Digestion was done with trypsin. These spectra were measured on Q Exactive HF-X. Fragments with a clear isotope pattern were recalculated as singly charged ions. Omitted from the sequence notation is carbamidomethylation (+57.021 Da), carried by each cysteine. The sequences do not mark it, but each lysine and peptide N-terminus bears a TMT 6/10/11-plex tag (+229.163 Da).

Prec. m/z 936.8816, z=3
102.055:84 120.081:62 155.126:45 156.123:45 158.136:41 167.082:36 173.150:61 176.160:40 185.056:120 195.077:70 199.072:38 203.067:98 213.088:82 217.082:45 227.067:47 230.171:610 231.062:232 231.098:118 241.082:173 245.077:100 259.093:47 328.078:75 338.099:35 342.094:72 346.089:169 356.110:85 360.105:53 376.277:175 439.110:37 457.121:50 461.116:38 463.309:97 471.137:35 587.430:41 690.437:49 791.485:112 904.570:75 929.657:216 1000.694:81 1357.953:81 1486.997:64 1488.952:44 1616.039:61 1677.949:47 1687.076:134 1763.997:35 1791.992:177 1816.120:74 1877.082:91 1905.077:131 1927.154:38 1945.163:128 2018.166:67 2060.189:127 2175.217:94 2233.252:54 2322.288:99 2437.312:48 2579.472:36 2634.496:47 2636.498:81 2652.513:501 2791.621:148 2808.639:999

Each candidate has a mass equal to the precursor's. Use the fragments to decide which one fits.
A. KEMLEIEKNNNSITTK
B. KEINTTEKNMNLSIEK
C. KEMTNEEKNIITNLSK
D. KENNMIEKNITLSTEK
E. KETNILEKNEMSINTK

Option C. Match counts for b and y ions: 2 for A, 3 for B, 12 for C, 2 for D and 4 for E.

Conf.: 99%
Matched peaks: 376.28 is y1; 463.31 is y2; 690.44 is y4; 791.49 is y5; 904.57 is y6; 1488.95 is y9; 587.43 is b1; 1677.95 is b8; 1791.99 is b9; 1905.08 is b10; 2018.17 is b11; 2233.25 is b13; 1764.00 is a9; 1877.08 is a10; 2808.64 is precursor; 102.06 is imm. E; 230.17 is intact tag